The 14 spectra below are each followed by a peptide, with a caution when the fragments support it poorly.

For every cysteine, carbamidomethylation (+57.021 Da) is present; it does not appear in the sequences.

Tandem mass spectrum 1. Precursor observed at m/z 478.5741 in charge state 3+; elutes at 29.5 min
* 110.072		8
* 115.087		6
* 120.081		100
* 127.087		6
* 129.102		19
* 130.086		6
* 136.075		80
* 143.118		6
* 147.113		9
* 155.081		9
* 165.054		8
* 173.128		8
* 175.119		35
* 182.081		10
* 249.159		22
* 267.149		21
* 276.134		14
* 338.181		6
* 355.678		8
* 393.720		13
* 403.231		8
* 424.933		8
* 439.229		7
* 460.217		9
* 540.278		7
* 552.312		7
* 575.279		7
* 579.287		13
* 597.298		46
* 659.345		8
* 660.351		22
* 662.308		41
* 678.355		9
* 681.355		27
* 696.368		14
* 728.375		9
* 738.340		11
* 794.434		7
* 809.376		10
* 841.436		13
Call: SDKFPYVGTTYR
How sure: very strong, 99%
Assignments: immonium F (120.081) | immonium Y (136.075) | y(5) (597.298) | y(1) (175.119) | y(6) (696.368) | y(5)-H2O (579.287) | b(6) (738.340) | b(4)-H2O (460.217) | y(6)-H2O (678.355) | y(3) (439.229) | b(5) (575.279) | y(4) (540.278) | y(2) (338.181)

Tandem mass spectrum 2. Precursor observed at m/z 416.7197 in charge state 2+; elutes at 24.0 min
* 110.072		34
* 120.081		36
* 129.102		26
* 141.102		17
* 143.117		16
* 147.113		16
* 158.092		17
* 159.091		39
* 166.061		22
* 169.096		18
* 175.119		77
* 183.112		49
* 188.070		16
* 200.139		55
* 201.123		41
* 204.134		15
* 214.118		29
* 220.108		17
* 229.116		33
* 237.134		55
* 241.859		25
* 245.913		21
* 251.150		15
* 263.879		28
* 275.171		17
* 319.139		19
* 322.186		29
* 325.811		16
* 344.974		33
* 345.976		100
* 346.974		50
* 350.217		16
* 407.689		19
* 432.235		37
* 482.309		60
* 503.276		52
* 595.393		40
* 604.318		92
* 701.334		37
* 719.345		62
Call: LDTAWAR
How sure: strong, 90%
Assignments: y(5) (604.318) | y(1) (175.119) | y(6) (719.345) | y(4) (503.276) | a(2) (201.123) | immonium W (159.091) | y(6)-H2O (701.334) | y(3) (432.235) | b(2) (229.116) | y(1)-NH3 (158.092)

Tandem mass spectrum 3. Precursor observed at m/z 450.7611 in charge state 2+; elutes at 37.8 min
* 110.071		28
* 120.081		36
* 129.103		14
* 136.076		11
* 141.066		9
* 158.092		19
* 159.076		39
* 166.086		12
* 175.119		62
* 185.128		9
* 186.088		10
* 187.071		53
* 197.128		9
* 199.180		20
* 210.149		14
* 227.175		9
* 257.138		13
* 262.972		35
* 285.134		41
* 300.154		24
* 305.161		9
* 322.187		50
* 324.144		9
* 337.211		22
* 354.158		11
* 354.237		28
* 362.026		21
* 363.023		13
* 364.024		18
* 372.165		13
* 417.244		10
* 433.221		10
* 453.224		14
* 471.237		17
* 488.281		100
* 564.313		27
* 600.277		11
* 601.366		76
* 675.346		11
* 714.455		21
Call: DALIALER
How sure: strong, 85%
Close rivals: none of these [very weak, 15%]
Assignments: y(4) (488.281) | y(5) (601.366) | y(1) (175.119) | b(2) (187.071) | a(2) (159.076) | b(3) (300.154) | y(6) (714.455) | int LI-CO (199.180) | y(1)-NH3 (158.092) | y(3) (417.244) | int LI (227.175) | int AL (185.128)

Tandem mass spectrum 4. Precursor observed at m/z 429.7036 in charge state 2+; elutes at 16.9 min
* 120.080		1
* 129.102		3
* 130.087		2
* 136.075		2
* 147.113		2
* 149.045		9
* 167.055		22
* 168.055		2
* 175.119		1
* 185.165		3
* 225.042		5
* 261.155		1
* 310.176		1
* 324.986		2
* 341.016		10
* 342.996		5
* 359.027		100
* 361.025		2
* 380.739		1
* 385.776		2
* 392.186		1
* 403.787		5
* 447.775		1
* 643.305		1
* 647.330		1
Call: GGTDAFYK
How sure: moderate, 75%
Close rivals: none of these [very weak, 25%]
Assignments: y(1)-H2O (129.102) | y(1) (147.113) | y(1)-NH3 (130.087) | immonium Y (136.075) | y(2) (310.176) | immonium F (120.080) | y(5) (643.305) | y(7)-H2O++ (392.186)

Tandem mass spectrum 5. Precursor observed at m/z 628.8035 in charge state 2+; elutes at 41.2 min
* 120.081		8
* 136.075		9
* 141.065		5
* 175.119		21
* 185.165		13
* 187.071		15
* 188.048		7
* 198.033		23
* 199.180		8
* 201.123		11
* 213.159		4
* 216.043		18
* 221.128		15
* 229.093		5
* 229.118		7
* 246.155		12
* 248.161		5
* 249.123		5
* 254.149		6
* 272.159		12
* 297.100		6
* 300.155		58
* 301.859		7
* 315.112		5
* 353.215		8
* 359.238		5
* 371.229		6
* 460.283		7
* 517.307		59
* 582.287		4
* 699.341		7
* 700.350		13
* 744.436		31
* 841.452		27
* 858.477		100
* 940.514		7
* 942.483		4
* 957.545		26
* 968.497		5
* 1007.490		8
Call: unknown

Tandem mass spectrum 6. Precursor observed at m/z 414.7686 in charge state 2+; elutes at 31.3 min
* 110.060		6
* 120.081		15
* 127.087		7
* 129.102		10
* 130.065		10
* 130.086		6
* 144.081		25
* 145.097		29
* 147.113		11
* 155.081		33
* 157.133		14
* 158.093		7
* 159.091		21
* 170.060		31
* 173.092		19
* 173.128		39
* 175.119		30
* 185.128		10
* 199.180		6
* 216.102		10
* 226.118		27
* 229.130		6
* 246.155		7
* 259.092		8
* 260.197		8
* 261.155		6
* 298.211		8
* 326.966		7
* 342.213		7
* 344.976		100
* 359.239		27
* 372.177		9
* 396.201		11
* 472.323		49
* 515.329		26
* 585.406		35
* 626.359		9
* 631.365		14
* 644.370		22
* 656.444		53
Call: ATALLLAR
How sure: very strong, 98%
Assignments: y(6) (656.444) | y(4) (472.323) | y(5) (585.406) | b(2)-H2O (155.081) | y(1) (175.119) | a(2) (145.097) | y(3) (359.239) | b(3)-H2O (226.118) | b(2) (173.092) | int AL-CO (157.133) | int AL (185.128) | int ALL (298.211) | y(2) (246.155) | y(1)-NH3 (158.093) | y(3)-NH3 (342.213) | y(2)-NH3 (229.130)

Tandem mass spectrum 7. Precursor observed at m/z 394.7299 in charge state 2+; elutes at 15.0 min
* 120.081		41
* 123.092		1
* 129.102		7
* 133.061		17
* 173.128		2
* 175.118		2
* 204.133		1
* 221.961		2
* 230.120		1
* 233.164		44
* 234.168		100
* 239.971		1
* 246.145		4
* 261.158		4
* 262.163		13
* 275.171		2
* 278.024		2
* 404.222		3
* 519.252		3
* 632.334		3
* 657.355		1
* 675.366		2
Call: LGTIEAGK
How sure: weak, 40%
Close rivals: LGTLEAGK [weak, 40%]; none of these [very weak, 20%]
The sequence fits with Ile and with Leu.
Assignments, taking the likeliest candidate: y(1)-H2O (129.102) | y(7) (675.366) | y(3) (275.171) | y(7)-H2O (657.355) | y(2) (204.133)

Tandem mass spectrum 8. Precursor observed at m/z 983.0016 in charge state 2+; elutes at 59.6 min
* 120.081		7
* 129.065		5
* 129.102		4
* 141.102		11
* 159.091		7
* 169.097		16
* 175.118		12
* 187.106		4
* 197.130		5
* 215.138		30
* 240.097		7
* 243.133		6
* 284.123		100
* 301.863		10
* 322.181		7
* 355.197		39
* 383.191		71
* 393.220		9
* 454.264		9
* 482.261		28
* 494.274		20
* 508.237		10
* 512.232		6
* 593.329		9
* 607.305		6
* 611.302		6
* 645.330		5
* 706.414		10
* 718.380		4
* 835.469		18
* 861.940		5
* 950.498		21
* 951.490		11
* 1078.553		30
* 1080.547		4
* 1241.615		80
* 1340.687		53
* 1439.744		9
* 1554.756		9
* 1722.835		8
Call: EIPADVVYQDELVTAFR
How sure: very strong, 99%
Assignments: int PAD (284.123) | y(10) (1241.615) | int PADV (383.191) | y(11) (1340.687) | y(9) (1078.553) | a(2) (215.138) | int PADVV (482.261) | y(8) (950.498) | y(4) (494.274) | y(7) (835.469) | int PA (169.097) | y(1) (175.118) | int PA-CO (141.102) | y(6) (706.414) | b(5)-H2O (508.237) | y(5) (593.329) | y(3) (393.220) | y(13) (1554.756) | y(12) (1439.744) | immonium F (120.081) | y(2) (322.181) | b(6)-H2O (607.305) | b(2) (243.133) | y(15)++ (861.940)

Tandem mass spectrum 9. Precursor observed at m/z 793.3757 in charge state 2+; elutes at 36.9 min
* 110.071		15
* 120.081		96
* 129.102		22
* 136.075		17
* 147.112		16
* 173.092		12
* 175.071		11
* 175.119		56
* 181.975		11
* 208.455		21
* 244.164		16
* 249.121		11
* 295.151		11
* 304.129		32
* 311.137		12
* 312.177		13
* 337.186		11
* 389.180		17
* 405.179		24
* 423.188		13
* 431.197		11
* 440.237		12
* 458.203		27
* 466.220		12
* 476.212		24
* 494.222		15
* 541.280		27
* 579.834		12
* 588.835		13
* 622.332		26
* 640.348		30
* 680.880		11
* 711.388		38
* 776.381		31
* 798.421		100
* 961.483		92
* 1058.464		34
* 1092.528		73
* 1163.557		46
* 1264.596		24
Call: SSFTAMYSAVTQHR
How sure: very strong, 99%
Assignments: y(7) (798.421) | immonium F (120.081) | y(8) (961.483) | y(9) (1092.528) | y(1) (175.119) | y(10) (1163.557) | y(6) (711.388) | b(3)-H2O (304.129) | y(5) (640.348) | y(4) (541.280) | y(5)-H2O (622.332) | b(5)-H2O (476.212) | y(11) (1264.596) | b(4)-H2O (405.179) | immonium Y (136.075) | b(5) (494.222) | immonium H (110.071) | b(4) (423.188) | y(2) (312.177) | int TA (173.092) | y(3) (440.237) | int FT (249.121) | b(2) (175.071) | y(2)-NH3 (295.151)

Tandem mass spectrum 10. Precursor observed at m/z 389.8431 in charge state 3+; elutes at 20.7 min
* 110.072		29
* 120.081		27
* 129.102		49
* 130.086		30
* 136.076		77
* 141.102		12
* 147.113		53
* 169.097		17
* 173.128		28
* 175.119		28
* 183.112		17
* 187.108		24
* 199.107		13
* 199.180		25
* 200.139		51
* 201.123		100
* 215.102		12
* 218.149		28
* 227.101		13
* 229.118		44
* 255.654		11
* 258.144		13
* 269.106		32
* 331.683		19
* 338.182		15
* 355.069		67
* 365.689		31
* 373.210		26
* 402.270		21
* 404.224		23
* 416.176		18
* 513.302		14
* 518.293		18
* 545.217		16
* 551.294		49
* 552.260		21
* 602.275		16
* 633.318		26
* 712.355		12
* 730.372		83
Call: MHFEYSPEK
How sure: very strong, 99%
Assignments: immonium Y (136.076) | y(1) (147.113) | y(1)-H2O (129.102) | b(2) (269.106) | y(1)-NH3 (130.086) | immonium H (110.072) | immonium F (120.081) | y(3) (373.210) | y(3)++ (187.108) | b(3) (416.176) | b(4) (545.217) | y(2)-H2O (258.144)

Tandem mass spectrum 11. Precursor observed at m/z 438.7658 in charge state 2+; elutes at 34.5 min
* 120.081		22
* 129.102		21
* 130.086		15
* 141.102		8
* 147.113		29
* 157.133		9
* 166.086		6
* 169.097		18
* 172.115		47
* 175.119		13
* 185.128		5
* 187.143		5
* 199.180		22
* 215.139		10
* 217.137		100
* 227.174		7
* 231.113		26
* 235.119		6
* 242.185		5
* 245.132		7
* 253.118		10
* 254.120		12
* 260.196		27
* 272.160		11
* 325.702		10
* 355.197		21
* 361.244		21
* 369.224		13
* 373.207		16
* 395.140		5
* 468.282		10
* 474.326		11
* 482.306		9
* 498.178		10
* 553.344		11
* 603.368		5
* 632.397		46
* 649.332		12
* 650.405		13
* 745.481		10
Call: MISAITLK
How sure: very strong, 99%
Assignments: a(2) (217.137) | y(6) (632.397) | y(1) (147.113) | y(2) (260.196) | y(1)-H2O (129.102) | y(3) (361.244) | int SAIT (373.207) | y(1)-NH3 (130.086) | y(4) (474.326) | int ISA (272.160) | y(7) (745.481) | int IT (215.139) | int AI-CO (157.133) | b(2) (245.132) | int IT-CO (187.143) | y(2)-H2O (242.185) | int AI (185.128)

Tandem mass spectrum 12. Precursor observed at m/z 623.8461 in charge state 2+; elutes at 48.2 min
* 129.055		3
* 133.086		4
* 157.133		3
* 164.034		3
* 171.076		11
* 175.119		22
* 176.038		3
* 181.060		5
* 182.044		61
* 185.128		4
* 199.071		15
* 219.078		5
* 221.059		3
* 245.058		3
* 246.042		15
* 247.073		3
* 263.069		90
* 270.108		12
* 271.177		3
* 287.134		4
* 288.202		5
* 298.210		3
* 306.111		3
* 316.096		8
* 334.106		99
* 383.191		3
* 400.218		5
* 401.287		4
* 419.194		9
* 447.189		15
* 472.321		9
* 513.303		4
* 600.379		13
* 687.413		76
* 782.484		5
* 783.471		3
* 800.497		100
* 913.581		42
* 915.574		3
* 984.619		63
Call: DM[+15.9949]ALLSQALIR
How sure: very strong, 99%
Assignments: y(7) (800.497) | b(3) (334.106) | b(2) (263.069) | y(6) (687.413) | y(9) (984.619) | y(8) (913.581) | y(1) (175.119) | b(2)-CH4SO (199.071) | b(4) (447.189) | y(5) (600.379) | b(3)-CH4SO (270.108) | a(4) (419.194) | y(4) (472.321) | b(3)-H2O (316.096) | int LSQA (400.218) | y(2) (288.202) | y(7)-H2O (782.484) | int M[+15.9949]A (219.078) | int SQA (287.134) | int AL (185.128) | y(3) (401.287) | y(2)-NH3 (271.177) | y(7)-NH3 (783.471) | b(2)-H2O (245.058) | int ALL (298.210) | a(3) (306.111) | int AL-CO (157.133) | b(4)-CH4SO (383.191)

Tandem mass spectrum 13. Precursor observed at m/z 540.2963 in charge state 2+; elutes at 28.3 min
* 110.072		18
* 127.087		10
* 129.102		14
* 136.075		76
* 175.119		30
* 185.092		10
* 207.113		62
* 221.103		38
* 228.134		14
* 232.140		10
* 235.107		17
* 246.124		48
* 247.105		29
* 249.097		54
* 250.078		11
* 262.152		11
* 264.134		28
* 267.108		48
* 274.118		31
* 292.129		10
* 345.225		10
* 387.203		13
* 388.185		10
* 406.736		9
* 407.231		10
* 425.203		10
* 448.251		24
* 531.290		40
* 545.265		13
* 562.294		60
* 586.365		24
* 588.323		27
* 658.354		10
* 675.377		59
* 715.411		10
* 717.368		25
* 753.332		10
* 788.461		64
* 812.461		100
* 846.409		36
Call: QYLLNSVSR
How sure: very strong, 99%
Assignments: immonium Y (136.075) | y(7) (788.461) | y(5) (562.294) | y(6) (675.377) | p-H2O++ (531.290) | b(2)-H2O (274.118) | y(1) (175.119) | a(2) (264.134) | y(4) (448.251) | int LN (228.134) | y(5)-NH3 (545.265) | b(3)-H2O (387.203) | y(2) (262.152) | y(6)-NH3 (658.354) | b(3)-NH3 (388.185) | b(2) (292.129)

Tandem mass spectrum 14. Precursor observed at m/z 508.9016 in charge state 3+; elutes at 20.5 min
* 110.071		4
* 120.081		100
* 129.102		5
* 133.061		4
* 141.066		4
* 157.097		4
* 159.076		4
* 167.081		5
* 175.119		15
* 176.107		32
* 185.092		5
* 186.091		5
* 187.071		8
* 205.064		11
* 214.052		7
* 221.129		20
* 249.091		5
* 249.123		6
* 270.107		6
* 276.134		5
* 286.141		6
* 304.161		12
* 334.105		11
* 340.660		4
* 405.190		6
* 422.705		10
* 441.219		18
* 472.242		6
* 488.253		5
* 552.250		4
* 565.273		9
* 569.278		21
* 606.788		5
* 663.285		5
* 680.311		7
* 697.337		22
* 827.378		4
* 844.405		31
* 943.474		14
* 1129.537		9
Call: FTM[+15.9949]GEVFQQHER
How sure: very strong, 99%
Assignments: immonium F (120.081) | y(6) (844.405) | y(5) (697.337) | y(4) (569.278) | a(2) (221.129) | y(3) (441.219) | y(1) (175.119) | y(7) (943.474) | y(2) (304.161) | int M[+15.9949]GE (334.105) | int M[+15.9949]G (205.064) | y(6)++ (422.705) | y(9) (1129.537) | y(9)++ (565.273) | int GE (187.071) | y(5)-NH3 (680.311) | y(7)++ (472.242) | int GEV (286.141) | b(2) (249.123) | int TM[+15.9949] (249.091) | b(6)-H2O (663.285) | y(4)-H2O++ (276.134) | immonium H (110.071) | y(6)-NH3 (827.378) | y(5)-NH3++ (340.660) | y(4)-NH3 (552.250) | int GE-CO (159.076)

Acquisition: Protease used: trypsin. The fragmentation method was HCD, and the measurements were made on Q Exactive.